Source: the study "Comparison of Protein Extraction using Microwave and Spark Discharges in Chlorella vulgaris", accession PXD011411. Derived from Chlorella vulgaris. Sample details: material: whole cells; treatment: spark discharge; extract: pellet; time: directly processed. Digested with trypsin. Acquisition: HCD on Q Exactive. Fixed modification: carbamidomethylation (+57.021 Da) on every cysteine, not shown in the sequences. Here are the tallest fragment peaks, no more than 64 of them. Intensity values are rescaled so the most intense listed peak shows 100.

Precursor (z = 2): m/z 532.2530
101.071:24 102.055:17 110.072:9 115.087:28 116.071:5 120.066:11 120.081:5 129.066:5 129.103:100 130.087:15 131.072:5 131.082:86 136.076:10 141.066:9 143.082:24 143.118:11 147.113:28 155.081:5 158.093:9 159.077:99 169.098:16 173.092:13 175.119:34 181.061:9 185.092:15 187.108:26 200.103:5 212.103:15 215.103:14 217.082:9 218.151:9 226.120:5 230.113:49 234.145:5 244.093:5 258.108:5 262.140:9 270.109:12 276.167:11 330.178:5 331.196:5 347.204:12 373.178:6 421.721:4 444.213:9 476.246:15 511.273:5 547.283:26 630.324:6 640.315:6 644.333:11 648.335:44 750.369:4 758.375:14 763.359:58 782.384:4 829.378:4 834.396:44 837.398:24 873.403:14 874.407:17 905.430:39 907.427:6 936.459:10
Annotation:
- 175.119: y1+ +R
- 276.167: y2+ +T
- 347.204: y3+ +A
- 476.246: y4+ +E
- 547.283: y5+ +A
- 648.335: y6+ +T
- 763.359: y7+ +D
- 834.396: y8+ +A
- 905.430: y9+ +A
- 159.077: b2+ +SA
- 230.113: b3+ +A
- 158.093: y1-NH3+
- 330.178: y3-NH3+
- 630.324: y6-H2O+
- 373.178: y7-H2O++
- 444.213: y9-H2O++
- 141.066: b2-H2O+
- 212.103: b3-H2O+
- 131.082: a2+
- 115.087: int AA-CO
- 143.082: int AA
- 155.081: int TA-H2O
- 173.092: int TA
- 217.082: int DT
- 258.108: int AAD
- 102.055: immonium E
Putative peptide: SAAADTAEATR, probability 0.99
Elemental formula: C41H70N14O19
Intensity explained: 58%
Source protein: Uncharacterized protein (D9Q98_008985, A0A9D4TGZ0)
Position in protein: 596-606
Precursor neutral mass: 1062.491 Da
Residues whose order the peaks leave open: S1-A2